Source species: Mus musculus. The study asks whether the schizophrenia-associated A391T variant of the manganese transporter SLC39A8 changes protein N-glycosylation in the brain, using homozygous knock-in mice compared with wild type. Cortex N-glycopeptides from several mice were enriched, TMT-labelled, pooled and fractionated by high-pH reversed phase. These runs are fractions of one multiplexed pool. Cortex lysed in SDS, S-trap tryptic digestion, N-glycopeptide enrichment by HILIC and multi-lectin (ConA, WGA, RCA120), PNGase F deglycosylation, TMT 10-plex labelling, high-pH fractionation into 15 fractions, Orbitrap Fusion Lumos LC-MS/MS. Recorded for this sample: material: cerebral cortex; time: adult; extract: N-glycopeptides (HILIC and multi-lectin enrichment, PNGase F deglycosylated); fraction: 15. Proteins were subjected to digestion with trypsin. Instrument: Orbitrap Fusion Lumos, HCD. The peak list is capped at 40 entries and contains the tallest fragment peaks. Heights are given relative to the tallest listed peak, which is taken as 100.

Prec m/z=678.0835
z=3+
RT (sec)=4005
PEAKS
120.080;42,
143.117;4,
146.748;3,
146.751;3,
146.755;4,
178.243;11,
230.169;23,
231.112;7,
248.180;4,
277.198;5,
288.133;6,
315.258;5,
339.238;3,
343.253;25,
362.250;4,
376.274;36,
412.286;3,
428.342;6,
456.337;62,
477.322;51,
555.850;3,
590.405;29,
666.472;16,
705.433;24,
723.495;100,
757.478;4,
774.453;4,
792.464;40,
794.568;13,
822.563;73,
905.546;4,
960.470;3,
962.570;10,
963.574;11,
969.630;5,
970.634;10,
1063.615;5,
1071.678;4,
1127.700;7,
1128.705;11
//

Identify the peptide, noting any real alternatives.
[TMT6plex]-LIPLGVFTGLSN[Deamidated]LTK[TMT6plex] 99%

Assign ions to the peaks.
723.495 is b5 | 822.563 is b6 | 456.337 is b2 | 477.322 is y2 | 120.080 is immonium F | 792.464 is y5 | 376.274 is y1 | 590.405 is y3 | 343.253 is b1 | 705.433 is y4 | 230.169 is whole tag | 666.472 is b4 | 794.568 is a6 | 963.574 is y7 isotope | 962.570 is y7 | 1127.700 is b9 | 428.342 is a2 | 1063.615 is y8 | 969.630 is b7 | 315.258 is a1 | 905.546 is y6 | 774.453 is y5-H2O

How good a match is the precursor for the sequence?
m/z (calc) = 678.0868; error = -4.9 ppm.

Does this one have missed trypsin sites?
There are none.